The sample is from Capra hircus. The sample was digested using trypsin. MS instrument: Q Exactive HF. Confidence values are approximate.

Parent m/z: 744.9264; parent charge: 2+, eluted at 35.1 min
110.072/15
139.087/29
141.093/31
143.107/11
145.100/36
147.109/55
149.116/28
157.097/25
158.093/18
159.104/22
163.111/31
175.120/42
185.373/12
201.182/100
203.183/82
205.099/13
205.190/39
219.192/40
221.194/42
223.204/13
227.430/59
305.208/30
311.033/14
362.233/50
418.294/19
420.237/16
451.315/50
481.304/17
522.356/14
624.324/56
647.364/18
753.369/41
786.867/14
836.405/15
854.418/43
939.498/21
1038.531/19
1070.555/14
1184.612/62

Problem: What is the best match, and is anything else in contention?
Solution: (itraq8)-GFDETLAK(itraq8) - 99%

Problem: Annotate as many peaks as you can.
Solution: 624.324 [b3], 362.233 [b1], 451.315 [y1], 854.418 [b5], 753.369 [b4], 1038.531 [b7], 481.304 [a2], 836.405 [b5-H2O], 522.356 [y2]

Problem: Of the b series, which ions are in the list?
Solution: b1, b3, b4, b5 and b7.